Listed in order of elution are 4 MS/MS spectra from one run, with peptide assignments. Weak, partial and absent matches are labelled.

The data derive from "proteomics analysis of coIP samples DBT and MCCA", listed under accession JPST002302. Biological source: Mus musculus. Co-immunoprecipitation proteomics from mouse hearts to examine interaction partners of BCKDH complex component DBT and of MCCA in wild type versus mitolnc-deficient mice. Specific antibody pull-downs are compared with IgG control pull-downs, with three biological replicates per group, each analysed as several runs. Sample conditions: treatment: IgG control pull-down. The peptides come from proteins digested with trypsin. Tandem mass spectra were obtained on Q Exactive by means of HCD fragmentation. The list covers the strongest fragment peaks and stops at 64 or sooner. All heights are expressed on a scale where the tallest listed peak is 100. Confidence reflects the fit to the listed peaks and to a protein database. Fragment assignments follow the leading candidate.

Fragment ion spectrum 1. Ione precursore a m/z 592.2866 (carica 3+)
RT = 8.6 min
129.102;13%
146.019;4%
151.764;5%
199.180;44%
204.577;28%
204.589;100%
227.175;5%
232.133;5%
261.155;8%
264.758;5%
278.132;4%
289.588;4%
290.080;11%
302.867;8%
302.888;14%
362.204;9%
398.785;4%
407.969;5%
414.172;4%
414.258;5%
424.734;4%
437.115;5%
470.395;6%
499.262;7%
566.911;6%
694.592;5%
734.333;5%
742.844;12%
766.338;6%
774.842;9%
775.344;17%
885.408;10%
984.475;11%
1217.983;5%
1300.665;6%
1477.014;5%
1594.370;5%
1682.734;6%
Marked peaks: 129.102 [y1-H2O] | 199.180 [a2] | 227.175 [b2] | 261.155 [y2] | 362.204 [y3] | 437.115 [int. C(cam)EM(ox)] | 499.262 [y4] | 742.844 [y12-CH4SO^2+] | 766.338 [y12-NH3^2+] | 774.842 [y12^2+] | 885.408 [y7] | 984.475 [y8]
Assignment: LIC(cam)EM(ox)KVEEQHTNK
Posterior probability: 90%
Cleavages seen: 6 of 13

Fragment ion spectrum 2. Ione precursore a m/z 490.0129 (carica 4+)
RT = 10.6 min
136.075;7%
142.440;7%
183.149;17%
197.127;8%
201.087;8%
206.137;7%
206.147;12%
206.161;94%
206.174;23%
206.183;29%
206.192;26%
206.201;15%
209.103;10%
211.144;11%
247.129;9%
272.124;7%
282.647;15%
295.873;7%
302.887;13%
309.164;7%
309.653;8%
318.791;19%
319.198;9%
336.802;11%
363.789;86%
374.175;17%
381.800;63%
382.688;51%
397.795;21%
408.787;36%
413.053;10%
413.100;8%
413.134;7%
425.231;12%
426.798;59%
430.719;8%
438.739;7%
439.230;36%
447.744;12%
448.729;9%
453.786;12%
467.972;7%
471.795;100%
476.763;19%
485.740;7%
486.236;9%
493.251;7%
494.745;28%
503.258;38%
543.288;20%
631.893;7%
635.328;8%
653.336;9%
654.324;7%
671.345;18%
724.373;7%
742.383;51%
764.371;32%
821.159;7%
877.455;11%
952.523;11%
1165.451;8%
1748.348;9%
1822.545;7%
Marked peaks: 247.129 [b4^2+] | 272.124 [int. AAE] | 282.647 [b5^2+] | 309.164 [b6-H2O^2+] | 309.653 [b6-NH3^2+] | 319.198 [y3] | 374.175 [b7-NH3^2+] | 382.688 [b7^2+] | 430.719 [b8-NH3^2+] | 439.230 [b8^2+] | 476.763 [y9^2+] | 493.251 [b4] | 494.745 [b9-NH3^2+] | 503.258 [b9^2+] | 543.288 [y5] | 635.328 [b6] | 653.336 [y6-H2O] | 654.324 [y6-NH3] | 671.345 [y6] | 724.373 [y7-H2O] | 742.383 [y7] | 764.371 [b7] | 877.455 [b8] | 952.523 [y9]
Assignment: K(ac)GQHAAEIQPLAQSHATK
Posterior probability: 75%
Lower-ranked matches: (ac)-KGQHAAEIQPLAQSHATK 25%
The peaks do not settle the modification site.

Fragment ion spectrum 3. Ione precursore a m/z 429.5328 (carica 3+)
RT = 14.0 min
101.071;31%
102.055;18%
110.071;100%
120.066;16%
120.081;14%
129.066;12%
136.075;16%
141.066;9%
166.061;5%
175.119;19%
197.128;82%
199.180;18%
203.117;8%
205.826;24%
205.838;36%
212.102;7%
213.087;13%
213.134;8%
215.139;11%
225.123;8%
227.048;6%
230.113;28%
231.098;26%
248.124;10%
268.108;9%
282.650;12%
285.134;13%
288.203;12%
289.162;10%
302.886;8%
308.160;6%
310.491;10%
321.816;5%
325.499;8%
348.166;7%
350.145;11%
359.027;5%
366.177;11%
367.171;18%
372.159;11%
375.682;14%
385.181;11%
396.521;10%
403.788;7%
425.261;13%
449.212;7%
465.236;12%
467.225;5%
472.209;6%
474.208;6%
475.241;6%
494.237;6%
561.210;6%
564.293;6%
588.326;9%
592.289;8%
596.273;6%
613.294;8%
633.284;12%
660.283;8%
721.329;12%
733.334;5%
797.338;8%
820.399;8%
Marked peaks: 101.071 [imm(Q)] | 102.055 [a1] | 110.071 [imm(H)] | 120.066 [y1] | 120.081 [imm(F)] | 215.139 [a2] | 225.123 [b2-H2O] | 230.113 [y2-H2O] | 231.098 [y2-NH3] | 248.124 [y2] | 348.166 [int. HEV-H2O] | 366.177 [int. HEV] | 367.171 [y3-H2O] | 372.159 [b3-H2O] | 375.682 [y6^2+] | 385.181 [y3] | 449.212 [y7^2+] | 467.225 [y4-NH3] | 494.237 [int. EVHQ] | 561.210 [int. M(ox)FHE] | 596.273 [y5-NH3] | 613.294 [y5] | 733.334 [y6-NH3]
Assignment: ELM(ox)FHEVHQT
Posterior probability: 99%
Cleavages seen: 6 of 9

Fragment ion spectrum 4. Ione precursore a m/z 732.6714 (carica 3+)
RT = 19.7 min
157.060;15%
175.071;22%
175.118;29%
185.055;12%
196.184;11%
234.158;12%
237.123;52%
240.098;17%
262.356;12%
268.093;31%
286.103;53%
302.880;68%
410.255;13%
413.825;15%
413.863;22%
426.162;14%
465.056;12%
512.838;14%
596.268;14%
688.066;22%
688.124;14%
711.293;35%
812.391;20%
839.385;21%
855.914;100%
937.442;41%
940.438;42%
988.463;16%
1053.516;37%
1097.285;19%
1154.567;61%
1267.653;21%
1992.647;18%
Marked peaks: -
Assignment: unassigned